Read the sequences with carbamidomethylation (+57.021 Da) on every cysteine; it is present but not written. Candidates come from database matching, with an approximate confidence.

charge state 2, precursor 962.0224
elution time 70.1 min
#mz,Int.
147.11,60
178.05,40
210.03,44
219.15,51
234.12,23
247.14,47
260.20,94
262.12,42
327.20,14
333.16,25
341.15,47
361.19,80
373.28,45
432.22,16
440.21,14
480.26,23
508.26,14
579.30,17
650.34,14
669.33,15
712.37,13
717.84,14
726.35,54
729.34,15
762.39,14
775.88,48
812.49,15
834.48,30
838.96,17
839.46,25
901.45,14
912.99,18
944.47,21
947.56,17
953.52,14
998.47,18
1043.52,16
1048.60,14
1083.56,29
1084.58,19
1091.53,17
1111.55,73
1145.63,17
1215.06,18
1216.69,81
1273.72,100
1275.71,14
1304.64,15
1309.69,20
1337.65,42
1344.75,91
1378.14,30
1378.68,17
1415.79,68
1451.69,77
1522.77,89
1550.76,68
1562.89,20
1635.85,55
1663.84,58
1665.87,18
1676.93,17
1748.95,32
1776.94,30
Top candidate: VFNFAAGPATLPENVLLK with a sodium ion in place of a proton (+21.982 Da); the site is not settled
Estimated confidence: very likely, 90%
Observed mass: 1922.030 Da
Fragment annotation:
y12: 1273.72
y2: 260.20
y13: 1344.75
a15: 1522.77
y11: 1216.69
b3: 361.19
b14: 1451.69
y14: 1415.79
b15: 1550.76
y1: 147.11
b16: 1663.84
a16: 1635.85
a2: 219.15
b2: 247.14
y3: 373.28
internal-FN: 262.12
b13: 1337.65
a17: 1748.95
b17: 1776.94
y7: 834.48
y16++ isotope: 839.46
internal-NFA: 333.16
a4: 480.26
internal-FN-CO: 234.12
y15: 1562.89
y16: 1676.93
y16++: 838.96
y8: 947.56
b5: 579.30
precursor-NH3++: 953.52
y9: 1048.60
b4: 508.26
b6: 650.34
internal-NVL: 327.20

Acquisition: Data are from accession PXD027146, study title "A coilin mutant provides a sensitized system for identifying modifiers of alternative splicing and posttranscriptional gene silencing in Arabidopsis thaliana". Sample origin: Arabidopsis thaliana. Digestion protease: trypsin. Acquisition: HCD on Q Exactive.